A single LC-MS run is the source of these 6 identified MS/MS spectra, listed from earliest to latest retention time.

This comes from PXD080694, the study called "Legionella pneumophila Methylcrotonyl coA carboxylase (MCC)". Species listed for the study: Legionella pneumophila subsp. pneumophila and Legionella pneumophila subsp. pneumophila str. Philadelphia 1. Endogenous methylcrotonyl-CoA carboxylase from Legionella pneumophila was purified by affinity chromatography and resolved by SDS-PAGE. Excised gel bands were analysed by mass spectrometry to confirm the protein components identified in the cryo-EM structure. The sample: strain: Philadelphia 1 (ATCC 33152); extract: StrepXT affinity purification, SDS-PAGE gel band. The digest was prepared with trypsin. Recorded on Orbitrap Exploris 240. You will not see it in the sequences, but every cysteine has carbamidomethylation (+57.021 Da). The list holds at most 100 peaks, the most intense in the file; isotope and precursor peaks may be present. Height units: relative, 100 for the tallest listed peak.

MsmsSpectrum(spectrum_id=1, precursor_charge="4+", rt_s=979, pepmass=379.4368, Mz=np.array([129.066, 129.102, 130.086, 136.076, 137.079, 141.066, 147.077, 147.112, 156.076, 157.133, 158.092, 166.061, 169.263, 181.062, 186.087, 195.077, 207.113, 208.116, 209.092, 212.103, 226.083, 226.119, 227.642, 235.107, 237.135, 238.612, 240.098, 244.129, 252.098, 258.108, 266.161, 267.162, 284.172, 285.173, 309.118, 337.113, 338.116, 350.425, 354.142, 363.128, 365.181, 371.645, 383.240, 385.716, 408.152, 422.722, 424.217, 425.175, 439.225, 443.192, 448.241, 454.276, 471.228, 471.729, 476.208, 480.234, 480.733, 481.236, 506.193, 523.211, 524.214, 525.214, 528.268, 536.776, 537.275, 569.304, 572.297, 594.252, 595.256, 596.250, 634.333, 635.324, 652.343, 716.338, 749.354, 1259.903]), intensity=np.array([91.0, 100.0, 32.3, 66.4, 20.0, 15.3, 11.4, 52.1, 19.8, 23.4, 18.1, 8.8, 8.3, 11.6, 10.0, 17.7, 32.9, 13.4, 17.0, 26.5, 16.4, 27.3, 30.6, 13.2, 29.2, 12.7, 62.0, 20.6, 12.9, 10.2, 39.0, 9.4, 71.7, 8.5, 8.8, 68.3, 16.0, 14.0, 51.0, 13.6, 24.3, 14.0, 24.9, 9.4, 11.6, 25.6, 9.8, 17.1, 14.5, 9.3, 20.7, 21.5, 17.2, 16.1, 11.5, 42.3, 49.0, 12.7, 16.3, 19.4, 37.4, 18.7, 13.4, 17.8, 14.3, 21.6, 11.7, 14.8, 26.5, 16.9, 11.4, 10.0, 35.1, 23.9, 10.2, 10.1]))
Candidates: {"EQNALDKM[Oxidation]DAVHK": 0.99}
What each peak is:
y1-H2O: 129.10
y2: 284.17
b2-H2O: 240.10
y1: 147.11
b3-H2O: 354.14
y8²⁺ M+1: 480.73
y8²⁺: 480.23
y2-H2O: 266.16
y6-CH4SO: 652.34
y1-NH3: 130.09
y4²⁺: 227.64
y7²⁺: 422.72
y3: 383.24
y6: 716.34
y5: 569.30
y4: 454.28
y9²⁺: 536.78
y8-H2O²⁺: 471.23
b4-H2O: 425.18
int. DKM[Oxidation]D: 506.19
y8-H2O²⁺ M+1: 471.73
y9²⁺ M+1: 537.28
y9-NH3²⁺: 528.27
y8²⁺ M+2: 481.24
y10²⁺: 572.30
b2: 258.11
y2-H2O M+1: 267.16
b4: 443.19
y2 M+1: 285.17

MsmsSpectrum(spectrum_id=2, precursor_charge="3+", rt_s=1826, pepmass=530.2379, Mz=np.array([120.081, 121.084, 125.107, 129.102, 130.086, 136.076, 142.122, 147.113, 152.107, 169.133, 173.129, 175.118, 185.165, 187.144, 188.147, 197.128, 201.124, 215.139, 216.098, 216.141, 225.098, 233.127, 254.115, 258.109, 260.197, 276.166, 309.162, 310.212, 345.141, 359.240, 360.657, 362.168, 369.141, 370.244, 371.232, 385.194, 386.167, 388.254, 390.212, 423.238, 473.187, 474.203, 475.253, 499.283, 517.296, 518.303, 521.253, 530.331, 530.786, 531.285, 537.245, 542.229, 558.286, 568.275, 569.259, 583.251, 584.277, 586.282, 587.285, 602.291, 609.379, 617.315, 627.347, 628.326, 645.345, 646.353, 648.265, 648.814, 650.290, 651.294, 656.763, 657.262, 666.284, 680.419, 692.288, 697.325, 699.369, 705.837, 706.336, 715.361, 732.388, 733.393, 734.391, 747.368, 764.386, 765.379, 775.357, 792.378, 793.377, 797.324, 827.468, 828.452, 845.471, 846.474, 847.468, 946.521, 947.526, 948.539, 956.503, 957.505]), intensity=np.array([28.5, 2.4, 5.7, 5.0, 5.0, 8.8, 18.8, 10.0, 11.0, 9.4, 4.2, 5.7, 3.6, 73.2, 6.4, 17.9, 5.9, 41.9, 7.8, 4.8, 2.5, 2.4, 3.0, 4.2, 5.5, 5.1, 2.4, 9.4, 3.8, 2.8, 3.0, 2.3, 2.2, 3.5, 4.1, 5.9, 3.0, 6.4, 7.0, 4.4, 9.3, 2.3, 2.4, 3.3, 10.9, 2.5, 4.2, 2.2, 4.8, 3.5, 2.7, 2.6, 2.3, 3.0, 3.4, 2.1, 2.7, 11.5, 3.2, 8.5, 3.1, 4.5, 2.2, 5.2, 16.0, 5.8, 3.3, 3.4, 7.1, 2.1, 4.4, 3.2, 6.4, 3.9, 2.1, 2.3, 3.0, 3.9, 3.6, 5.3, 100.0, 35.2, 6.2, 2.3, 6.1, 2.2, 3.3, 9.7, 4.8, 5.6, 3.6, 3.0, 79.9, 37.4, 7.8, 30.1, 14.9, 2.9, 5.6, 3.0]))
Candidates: {"NNRPYFM[Oxidation]EMNTR": 0.85, "NNRPYFMEM[Oxidation]NTR": 0.05}
The doubt is over which residue is modified.
What each peak is for the leading candidate:
imm F: 120.08
b6: 792.38
imm Y: 136.08
y5: 650.29
y3: 390.21
a6: 764.39
b3: 385.19
y1: 175.12
y6: 797.32
y2: 276.17
b6 M+1: 793.38
y4: 521.25
b10-H2O²⁺: 648.27
b6-NH3: 775.36
imm F M+1: 121.08
y5 M+1: 651.29
Probably mixed in: LTISQEQIK [z=2] - y1 147.11, b2 215.14, y2 260.20, y3 388.25, y4 517.30, y6 732.39, y7 845.47, y8 946.52

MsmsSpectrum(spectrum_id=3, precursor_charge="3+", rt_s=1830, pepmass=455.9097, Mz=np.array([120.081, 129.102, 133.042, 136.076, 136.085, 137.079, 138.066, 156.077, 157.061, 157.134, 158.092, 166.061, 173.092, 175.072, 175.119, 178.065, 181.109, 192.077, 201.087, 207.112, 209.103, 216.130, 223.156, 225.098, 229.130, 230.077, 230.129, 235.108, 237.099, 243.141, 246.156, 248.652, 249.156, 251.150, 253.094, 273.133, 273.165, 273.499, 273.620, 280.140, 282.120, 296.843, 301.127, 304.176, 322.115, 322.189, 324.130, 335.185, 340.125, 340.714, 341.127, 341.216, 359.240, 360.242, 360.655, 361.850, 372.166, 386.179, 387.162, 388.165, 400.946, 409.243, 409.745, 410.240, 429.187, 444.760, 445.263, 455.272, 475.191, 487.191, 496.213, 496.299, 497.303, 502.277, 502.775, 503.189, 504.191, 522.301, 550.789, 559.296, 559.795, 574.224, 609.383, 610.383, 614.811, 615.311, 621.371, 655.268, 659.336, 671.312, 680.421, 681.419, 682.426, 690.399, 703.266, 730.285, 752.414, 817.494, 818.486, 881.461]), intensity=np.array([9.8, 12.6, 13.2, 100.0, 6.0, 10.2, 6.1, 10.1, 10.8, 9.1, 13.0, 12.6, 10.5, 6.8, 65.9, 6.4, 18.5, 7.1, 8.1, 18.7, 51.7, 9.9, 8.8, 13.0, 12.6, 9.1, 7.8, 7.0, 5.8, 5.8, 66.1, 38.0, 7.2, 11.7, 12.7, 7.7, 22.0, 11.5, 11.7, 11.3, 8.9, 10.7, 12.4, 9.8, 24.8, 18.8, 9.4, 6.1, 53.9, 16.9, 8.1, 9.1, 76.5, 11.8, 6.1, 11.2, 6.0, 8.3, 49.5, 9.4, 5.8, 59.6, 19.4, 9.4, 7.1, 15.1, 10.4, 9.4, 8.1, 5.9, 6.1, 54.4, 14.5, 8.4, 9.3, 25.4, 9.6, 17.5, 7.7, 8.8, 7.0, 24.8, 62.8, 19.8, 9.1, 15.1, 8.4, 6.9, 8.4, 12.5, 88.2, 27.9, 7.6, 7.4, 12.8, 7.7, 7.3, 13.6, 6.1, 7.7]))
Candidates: {"IENKEMVIYAR": 0.95}
What each peak is:
imm Y: 136.08
y2: 246.16
y1: 175.12
y4: 522.30
y1-NH3: 158.09
y2-NH3: 229.13
imm Y M+1: 137.08
y5: 621.37
y7: 881.46
y6: 752.41
b4²⁺: 243.14

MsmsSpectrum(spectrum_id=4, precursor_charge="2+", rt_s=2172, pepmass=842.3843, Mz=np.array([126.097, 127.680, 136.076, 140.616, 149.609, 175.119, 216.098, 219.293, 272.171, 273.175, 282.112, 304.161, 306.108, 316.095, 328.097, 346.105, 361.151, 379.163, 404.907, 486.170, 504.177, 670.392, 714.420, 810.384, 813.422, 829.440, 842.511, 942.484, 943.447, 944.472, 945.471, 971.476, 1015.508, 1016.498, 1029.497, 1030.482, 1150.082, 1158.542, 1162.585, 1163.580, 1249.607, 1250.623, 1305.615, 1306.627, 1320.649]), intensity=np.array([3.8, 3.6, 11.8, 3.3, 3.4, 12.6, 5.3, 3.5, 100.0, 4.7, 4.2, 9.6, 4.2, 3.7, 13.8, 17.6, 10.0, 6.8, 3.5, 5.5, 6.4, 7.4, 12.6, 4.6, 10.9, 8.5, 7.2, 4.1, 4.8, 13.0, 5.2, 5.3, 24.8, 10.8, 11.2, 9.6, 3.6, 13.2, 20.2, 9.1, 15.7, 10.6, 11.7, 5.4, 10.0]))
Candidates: {"YSQFESEAQNIDPR": 0.90}
What each peak is:
y2: 272.17
y10: 1158.54
y1: 175.12
imm Y: 136.08
y11: 1305.62
y9: 1029.50
y7: 813.42
b3-H2O: 361.15
b3: 379.16
y11 M+1: 1306.63
int. SQ: 216.10
y2 M+1: 273.18

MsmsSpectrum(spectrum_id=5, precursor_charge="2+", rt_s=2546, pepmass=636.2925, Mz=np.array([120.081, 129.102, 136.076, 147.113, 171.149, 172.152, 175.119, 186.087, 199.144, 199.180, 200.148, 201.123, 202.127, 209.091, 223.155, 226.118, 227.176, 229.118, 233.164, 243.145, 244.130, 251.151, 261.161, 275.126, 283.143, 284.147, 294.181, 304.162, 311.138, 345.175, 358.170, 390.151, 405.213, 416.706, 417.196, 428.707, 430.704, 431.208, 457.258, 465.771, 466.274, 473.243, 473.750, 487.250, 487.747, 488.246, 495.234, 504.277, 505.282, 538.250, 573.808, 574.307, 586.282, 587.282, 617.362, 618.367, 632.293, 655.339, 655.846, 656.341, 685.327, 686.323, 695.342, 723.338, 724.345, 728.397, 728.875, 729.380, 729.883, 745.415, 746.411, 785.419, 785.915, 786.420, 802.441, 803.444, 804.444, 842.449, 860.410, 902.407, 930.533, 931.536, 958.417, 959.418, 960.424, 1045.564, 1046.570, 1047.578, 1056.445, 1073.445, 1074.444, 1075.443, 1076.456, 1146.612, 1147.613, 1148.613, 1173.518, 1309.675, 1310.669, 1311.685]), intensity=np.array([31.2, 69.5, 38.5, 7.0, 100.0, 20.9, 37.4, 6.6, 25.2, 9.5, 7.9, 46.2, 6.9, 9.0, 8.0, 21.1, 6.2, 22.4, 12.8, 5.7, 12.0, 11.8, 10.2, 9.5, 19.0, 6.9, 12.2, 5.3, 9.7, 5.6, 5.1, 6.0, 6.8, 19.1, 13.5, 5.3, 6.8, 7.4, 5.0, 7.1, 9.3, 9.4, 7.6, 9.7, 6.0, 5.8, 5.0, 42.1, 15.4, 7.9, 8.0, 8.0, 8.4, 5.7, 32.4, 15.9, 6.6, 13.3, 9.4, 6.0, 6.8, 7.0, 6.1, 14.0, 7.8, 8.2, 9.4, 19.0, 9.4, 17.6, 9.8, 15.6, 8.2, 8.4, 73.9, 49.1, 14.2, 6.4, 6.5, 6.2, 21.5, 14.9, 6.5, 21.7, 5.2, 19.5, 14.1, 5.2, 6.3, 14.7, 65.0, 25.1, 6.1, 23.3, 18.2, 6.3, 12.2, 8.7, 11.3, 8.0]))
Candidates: {"VVDGSEFDEFK": 0.99}
What each peak is:
a2: 171.15
y1-H2O: 129.10
imm F: 120.08
b2: 199.14
a2 M+1: 172.15
y9: 1073.45
y2: 294.18
y4: 538.25
b2 M+1: 200.15
y1: 147.11
y3-H2O: 405.21
y5: 685.33
y8: 958.42
Probably mixed in: VENKDHHLIFYTDKGQLSIER [z=4] - y1 175.12, b2 229.12, y2 304.16, y4 504.28, b5 586.28, y5 617.36, b6 723.34, y7 802.44, y8 930.53, y9 1045.56, y10 1146.61, y11 1309.68

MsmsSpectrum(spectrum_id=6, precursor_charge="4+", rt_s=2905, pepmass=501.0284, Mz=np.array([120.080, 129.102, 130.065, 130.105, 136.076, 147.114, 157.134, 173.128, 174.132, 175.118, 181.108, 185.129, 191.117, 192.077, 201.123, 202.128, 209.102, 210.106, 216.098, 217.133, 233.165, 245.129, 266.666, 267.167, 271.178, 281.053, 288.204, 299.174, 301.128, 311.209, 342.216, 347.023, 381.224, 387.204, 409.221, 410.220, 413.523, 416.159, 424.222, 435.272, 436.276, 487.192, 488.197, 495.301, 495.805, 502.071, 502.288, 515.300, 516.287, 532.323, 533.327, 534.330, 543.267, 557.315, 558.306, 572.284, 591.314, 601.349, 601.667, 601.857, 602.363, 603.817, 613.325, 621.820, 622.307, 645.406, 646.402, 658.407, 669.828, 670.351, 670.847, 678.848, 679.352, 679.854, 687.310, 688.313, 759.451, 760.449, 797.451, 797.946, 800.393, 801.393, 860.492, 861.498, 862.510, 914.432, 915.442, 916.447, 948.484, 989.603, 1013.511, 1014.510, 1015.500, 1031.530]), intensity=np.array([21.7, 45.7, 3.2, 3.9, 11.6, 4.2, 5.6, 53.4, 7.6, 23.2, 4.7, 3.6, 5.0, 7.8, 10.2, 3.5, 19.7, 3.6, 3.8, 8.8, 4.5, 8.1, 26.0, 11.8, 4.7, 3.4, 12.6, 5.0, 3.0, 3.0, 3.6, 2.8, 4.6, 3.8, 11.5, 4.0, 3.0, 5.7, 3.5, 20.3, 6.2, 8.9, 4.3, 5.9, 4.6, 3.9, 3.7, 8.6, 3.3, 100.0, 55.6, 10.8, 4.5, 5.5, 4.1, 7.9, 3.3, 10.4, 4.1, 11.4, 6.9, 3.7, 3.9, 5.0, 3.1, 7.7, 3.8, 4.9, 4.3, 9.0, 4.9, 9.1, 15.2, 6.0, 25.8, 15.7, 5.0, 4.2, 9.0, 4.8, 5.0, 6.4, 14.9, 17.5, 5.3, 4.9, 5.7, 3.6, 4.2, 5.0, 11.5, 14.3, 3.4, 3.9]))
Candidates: {"SLAHYDIGGVKTNIPFLR": 0.99}
What each peak is:
y4: 532.32
y4 M+1: 533.33
a2: 173.13
y4²⁺: 266.67
b6: 687.31
y1: 175.12
imm F: 120.08
y3: 435.27
int. AH: 209.10
b6 M+1: 688.31
y7: 860.49
b10 M+1: 1014.51
y2: 288.20
y4²⁺ M+1: 267.17
imm Y: 136.08
b4: 409.22
b10: 1013.51
y4 M+2: 534.33
y11²⁺: 601.35
b2: 201.12
b13²⁺: 678.85
int. AHYD: 487.19
int. PF-CO: 217.13
y4-NH3: 515.30
int. PF: 245.13
b5: 572.28
y5: 645.41
a2 M+1: 174.13
y3 M+1: 436.28
int. HYD: 416.16
int. LA-CO: 157.13
b12²⁺: 621.82
b7: 800.39
y6: 759.45
b9: 914.43
int. AH-CO: 181.11
y2-NH3: 271.18
a4: 381.22
int. AHYD M+1: 488.20
y6 M+1: 760.45
b12-NH3²⁺: 613.33
int. TN: 216.10
int. GGVK: 342.22
int. LA: 185.13
int. AH M+1: 210.11
b2 M+1: 202.13
int. HY: 301.13